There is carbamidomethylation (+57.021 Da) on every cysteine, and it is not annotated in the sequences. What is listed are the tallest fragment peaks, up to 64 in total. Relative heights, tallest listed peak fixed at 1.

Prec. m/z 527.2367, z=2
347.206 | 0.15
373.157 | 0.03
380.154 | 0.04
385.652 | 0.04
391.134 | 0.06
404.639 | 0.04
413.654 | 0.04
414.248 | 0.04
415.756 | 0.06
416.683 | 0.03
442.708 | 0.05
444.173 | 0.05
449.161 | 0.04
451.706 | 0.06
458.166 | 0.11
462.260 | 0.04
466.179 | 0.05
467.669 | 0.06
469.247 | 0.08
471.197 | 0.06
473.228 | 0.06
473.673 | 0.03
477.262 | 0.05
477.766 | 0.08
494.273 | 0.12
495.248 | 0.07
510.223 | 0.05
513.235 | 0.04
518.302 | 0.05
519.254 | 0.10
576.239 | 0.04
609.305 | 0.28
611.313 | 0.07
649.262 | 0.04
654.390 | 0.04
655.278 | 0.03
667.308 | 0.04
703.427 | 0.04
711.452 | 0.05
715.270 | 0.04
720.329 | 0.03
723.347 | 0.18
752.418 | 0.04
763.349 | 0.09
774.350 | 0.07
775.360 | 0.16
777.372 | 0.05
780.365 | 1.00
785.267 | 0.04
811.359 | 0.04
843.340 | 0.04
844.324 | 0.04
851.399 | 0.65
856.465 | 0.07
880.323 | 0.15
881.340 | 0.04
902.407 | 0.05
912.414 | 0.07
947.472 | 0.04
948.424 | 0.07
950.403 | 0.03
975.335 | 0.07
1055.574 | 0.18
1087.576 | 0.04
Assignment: DSAGNDFATR (99%)
Theoretical neutral mass: 1052.4523 Da; Backbone bonds with an ion: 6 of 9; From protein: 40S ribosomal protein S4 (AM587_10005782, W2J7R6); Position in protein: 212-221
Assignments:
347.206 → y3
494.273 → y4
609.305 → y5
723.347 → y6
763.349 → y7-NH3
780.365 → y7
851.399 → y8

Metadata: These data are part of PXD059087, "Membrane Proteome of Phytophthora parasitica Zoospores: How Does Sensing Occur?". The sample derives from Phytophthora nicotianae. Flagella and cell bodies separated, membrane proteins enriched (Mem-PER kit), SDS-PAGE gel bands trypsin-digested, C18 desalted; nanoElute C18 Aurora column, timsTOF Pro, positive DDA-PASEF, PEAKS label-free quantification. Experimental condition: material: zoospore flagella membrane fraction; time: zoospore stage; medium: V8 liquid medium, then 2% water agar for 7 days, zoospores released in water; extract: membrane-enriched (Mem-PER), SDS-PAGE gel band in-gel tryptic digest. Digestion was done with trypsin. MS/MS acquired on timsTOF Pro.